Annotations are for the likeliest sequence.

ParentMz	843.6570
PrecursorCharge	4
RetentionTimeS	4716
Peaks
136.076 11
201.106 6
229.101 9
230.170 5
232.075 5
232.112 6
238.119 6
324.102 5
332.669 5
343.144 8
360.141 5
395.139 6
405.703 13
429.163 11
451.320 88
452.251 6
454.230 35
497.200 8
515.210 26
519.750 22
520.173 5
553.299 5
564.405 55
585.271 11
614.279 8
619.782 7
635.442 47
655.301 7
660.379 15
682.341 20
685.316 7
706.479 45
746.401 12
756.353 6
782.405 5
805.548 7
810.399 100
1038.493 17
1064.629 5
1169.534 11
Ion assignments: imm(Y) at 136.076 | internal PM-CO at 201.106 | internal PM at 229.101 | internal C(+57.02)A at 232.075 | internal YC(+57.02) at 324.102 | internal PMM at 360.141 | internal C(+57.02)AY at 395.139 | y(1) at 451.320 | b(1) at 452.251 | internal PSAGSD at 515.210 | internal PMMC(+57.02) at 520.173 | b(2) at 553.299 | y(2) at 564.405 | y(3) at 635.442 | y(11)²⁺ at 660.379 | b(3) at 682.341 | y(4) at 706.479 | b(4)-CH4SO at 746.401 | a(4) at 782.405 | y(5) at 805.548 | b(4) at 810.399 | b(6) at 1038.493 | y(8) at 1064.629 | b(7) at 1169.534
Proposed peptide: (+304.21)-M(+15.99)TEQPMMC(+57.02)AYC(+57.02)VTEPSAGSDVAAIK(+304.21), 99%
Mods: a TMTpro tag on the N-terminus, oxidation on M1, carbamidomethylation on C8, carbamidomethylation on C11 and a TMTpro tag on K25
Formula: C129[13C]14H233N31[15N]4O47S5
Monoisotopic mass: 3370.5873 Da
Error: +3.4 ppm
Explained intensity: 76%
Cleavages seen: 13 of 24
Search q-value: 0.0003
Measured neutral mass: 3370.599 Da
Stretches of unproven order: P5-M6, C8-E14, P15-A17, G18-D20

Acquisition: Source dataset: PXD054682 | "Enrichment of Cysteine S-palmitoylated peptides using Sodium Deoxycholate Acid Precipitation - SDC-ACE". Species listed for the study: Acyrthosiphon pisum and Mus musculus. Recorded for this sample: material: tissue membrane protein fraction (pooled TMT mix of six tissues); tmt channels: kidney, heart, brain, liver, brown adipose tissue, white adipose tissue (2 replicates each), tissue mixture; extract: SDC-ACE enriched de-palmitoylated peptides; method: TMTpro labelling, high pH RP fractionation, Orbitrap Exploris 480, HCD; fraction: high pH fraction 05. Proteins were cut into peptides with trypsin. Fragmentation mode: HCD.